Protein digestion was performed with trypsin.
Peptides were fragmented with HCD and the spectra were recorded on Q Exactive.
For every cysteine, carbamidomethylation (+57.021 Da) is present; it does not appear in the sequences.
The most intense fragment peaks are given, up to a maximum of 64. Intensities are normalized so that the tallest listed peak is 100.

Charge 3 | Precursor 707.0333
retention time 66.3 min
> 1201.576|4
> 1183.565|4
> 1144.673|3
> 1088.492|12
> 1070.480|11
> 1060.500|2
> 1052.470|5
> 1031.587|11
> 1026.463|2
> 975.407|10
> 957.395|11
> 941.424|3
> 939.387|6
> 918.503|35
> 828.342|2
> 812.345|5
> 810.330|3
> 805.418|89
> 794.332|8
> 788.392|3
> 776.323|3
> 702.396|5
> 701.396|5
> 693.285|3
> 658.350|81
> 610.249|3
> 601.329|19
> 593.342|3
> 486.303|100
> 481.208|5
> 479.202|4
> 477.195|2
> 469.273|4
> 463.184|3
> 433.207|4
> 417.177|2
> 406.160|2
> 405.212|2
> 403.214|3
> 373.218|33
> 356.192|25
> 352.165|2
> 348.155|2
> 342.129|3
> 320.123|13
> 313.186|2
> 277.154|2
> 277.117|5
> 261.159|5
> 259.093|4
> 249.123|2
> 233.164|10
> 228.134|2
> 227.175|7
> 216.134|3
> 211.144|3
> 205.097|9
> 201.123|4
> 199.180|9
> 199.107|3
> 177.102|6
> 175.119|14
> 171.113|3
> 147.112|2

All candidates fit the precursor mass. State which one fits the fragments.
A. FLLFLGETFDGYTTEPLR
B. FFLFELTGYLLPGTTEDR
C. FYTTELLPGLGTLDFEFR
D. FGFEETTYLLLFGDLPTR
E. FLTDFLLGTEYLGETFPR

D (FGFEETTYLLLFGDLPTR). Matched b and y ions by option: 2 for A, 1 for B, 1 for C, 18 for D and 2 for E.

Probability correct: 99%
Ions assigned:
171.113	PT-CO internal
175.119	y1
177.102	a2
199.107	PT internal
199.180	LL-CO internal
205.097	b2
211.144	LP internal
227.175	LL internal
233.164	LF-CO internal
249.123	FE-CO internal
259.093	EE internal
261.159	LF internal
277.117	FE internal
277.154	YL internal
320.123	FGD internal
352.165	b3
356.192	y3-NH3
373.218	y3
403.214	y7^2
406.160	FEE internal
433.207	LFGD internal
463.184	GFEE internal
469.273	y4-NH3
481.208	b4
486.303	y4
601.329	y5
610.249	b5
658.350	y6
693.285	b6-H2O
788.392	y7-NH3
794.332	b7-H2O
805.418	y7
812.345	b7
918.503	y8
957.395	b8-H2O
975.407	b8
1031.587	y9
1060.500	a9
1070.480	b9-H2O
1088.492	b9
1144.673	y10
1183.565	b10-H2O
1201.576	b10